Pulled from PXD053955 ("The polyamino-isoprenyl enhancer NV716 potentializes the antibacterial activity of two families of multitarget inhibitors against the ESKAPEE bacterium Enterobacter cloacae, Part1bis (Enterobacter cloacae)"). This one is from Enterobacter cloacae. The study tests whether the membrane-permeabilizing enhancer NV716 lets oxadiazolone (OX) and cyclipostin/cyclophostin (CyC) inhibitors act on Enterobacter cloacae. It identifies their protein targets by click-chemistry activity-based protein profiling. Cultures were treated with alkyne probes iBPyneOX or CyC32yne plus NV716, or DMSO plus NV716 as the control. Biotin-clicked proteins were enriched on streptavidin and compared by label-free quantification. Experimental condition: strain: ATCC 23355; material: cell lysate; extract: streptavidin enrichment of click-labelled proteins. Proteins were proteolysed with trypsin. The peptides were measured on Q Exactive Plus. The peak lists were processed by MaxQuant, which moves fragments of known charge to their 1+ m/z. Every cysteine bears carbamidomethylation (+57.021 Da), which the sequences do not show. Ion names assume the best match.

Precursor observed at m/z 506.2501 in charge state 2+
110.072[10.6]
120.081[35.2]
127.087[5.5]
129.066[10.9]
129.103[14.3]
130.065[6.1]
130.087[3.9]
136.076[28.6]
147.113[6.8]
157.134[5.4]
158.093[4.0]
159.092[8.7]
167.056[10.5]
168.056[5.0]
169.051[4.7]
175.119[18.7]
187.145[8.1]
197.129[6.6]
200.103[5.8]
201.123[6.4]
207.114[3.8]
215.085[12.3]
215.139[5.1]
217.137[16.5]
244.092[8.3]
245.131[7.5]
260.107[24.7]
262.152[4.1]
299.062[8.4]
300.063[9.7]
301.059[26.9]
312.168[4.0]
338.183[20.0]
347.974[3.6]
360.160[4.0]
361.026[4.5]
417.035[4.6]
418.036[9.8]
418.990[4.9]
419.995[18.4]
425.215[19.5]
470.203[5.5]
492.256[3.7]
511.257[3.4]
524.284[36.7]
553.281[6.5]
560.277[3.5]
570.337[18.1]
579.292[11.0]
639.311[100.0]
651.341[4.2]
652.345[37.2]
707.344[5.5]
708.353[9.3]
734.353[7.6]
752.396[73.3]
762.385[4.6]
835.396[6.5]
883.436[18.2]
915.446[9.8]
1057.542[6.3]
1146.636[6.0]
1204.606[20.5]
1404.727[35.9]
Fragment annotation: 129.066 b2 | 136.076 imm. Y | 158.093 y1-NH3 | 175.119 y1 | 217.137 internal ML-CO | 245.131 internal ML | 260.107 b3 | 262.152 y2 | 360.160 internal MLD | 425.215 y3 | 470.203 b5-H2O | 524.284 y4 | 639.311 y5 | 752.396 y6 | 883.436 y7
Possible sequences:
- GAMLDVYSR, 0.99
PTMs: none
Calculated mass: 1010.4855 Da
Explained intensity: 43%
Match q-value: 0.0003
Source protein: Glyoxylate/hydroxypyruvate reductase A (ghrA, A0ABD0BKE7)
Taxon: Enterobacter cloacae
Precursor neutral mass: 1010.486 Da
Order not shown by the fragments: G1-A2